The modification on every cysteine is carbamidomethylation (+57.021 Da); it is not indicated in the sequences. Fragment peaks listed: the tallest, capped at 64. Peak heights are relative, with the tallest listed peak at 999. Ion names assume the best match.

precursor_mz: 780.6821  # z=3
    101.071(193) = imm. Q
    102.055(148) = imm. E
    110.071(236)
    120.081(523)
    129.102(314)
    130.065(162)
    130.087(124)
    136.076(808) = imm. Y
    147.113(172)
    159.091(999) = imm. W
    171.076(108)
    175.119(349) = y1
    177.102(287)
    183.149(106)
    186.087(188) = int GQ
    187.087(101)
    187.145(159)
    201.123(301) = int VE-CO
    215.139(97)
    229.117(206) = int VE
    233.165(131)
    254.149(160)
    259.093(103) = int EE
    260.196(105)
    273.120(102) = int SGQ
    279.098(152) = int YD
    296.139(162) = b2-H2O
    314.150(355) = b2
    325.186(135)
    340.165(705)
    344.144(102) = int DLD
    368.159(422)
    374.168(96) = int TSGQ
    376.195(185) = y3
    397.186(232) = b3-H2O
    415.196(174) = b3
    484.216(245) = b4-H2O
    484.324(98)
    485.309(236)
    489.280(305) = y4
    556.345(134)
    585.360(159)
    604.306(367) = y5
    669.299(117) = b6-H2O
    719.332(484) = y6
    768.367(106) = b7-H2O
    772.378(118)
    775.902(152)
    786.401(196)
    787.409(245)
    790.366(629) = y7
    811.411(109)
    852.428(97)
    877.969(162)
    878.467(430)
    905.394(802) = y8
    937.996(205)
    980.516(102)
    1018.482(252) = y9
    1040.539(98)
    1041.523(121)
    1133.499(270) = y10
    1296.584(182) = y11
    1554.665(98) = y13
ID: (fo)-VWTSGQVEEYDLDADDINSR
How sure: 85%
Other candidates: anything else (prob. 15%)
Modified residues: formylation on the N-terminus
Precursor mass error: +2.4 ppm
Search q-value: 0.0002
Source protein: Aquaporin-1 (Aqp1, Q02013)
Position in protein: 244-263
Precursor neutral mass: 2339.024 Da
Order not fixed by the main ion series: V1-W2, S4-V7, N18-S19

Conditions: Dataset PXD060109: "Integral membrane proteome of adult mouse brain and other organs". The biological source of the sample is Mus musculus. Recorded for this sample: genotype: wild type; material: spleen; extract: integral membrane fraction (carbonate-extracted); time: adult. The enzyme used for digestion was trypsin.